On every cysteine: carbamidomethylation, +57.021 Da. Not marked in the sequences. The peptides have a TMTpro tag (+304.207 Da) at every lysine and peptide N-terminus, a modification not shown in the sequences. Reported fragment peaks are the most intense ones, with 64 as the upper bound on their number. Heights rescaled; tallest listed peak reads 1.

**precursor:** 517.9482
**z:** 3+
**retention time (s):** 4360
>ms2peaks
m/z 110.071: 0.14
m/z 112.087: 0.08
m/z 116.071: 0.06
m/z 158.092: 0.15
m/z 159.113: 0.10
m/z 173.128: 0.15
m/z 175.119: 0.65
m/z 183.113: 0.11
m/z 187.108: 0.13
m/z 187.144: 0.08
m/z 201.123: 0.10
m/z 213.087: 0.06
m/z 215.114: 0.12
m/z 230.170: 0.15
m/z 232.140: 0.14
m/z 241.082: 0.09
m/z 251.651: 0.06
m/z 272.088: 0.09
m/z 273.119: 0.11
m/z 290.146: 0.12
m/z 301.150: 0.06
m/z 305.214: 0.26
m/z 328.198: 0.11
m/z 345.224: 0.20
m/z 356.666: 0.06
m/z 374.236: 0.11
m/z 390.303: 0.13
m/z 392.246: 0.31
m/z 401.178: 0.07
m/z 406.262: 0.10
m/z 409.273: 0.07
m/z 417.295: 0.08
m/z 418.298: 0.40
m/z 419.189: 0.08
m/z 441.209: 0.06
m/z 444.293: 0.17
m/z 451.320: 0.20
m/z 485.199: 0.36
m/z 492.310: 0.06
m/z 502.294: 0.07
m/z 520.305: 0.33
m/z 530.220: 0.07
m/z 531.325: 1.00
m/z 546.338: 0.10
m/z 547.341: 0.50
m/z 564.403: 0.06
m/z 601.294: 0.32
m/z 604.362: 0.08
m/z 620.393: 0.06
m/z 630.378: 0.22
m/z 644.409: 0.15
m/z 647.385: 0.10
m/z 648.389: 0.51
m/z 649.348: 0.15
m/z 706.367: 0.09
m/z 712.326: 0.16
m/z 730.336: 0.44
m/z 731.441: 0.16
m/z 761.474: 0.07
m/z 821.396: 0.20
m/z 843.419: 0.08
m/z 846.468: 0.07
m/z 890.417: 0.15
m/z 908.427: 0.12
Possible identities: {"SQEGDSISVIGR": "99%"}
Chemical formula: C58[13C]7H111N17[15N]2O24
Share of listed intensity explained: 49%
Cleavages seen: 11 of 11
Protein's organism: Homo sapiens
Observed mass: 1550.823 Da
Order taken from the database: none
What each peak is:
- y5+, 531.325
- y1+, 175.119
- b2+, 520.305
- b1+, 392.246
- whole tag, 305.214
- y3+, 345.224
- b5+, 821.396
- y4+, 444.293
- y7+, 731.441
- internal SI-CO, 173.128
- y6+, 644.409
- b6-H2O+, 890.417
- b3+, 649.348
- y1-NH3+, 158.092
- y2+, 232.140
- internal SV, 187.108
- y2-NH3+, 215.114
- b6+, 908.427
- internal SI-H2O, 183.113
- y3-NH3+, 328.198
- internal SI, 201.123
- internal SV-CO, 159.113
- b4+, 706.367
- Imm-R-NH3, 112.087
- b2-H2O+, 502.294
- y8+, 846.468
- a2+, 492.310

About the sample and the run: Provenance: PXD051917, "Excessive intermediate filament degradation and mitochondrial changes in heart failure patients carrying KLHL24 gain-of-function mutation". The sample is from Homo sapiens. Proteolysis was carried out with trypsin. Peptides were fragmented with HCD and the spectra were recorded on Orbitrap Exploris 480.